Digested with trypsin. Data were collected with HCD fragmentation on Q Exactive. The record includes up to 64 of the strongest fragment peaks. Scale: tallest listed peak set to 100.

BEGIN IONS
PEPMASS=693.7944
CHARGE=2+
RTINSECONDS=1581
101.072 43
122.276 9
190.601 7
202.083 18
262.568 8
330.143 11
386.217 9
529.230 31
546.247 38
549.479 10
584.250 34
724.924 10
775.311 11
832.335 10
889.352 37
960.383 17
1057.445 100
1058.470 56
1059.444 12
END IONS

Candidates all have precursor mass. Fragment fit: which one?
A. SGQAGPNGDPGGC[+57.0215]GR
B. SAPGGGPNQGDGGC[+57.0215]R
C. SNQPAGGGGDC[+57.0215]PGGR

C, that is, SNQPAGGGGDC[+57.0215]PGGR.

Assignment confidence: 99%
Explained peaks:
- 1057.45: y12+
- 101.07: immonium Q
- 546.25: y5+
- 889.35: y10+
- 584.25: y13-H2O++
- 529.23: y12++
- 202.08: b2+
- 960.38: y11+
- 330.14: b3+
- 775.31: y8+
- 832.34: y9+
- 386.22: y4+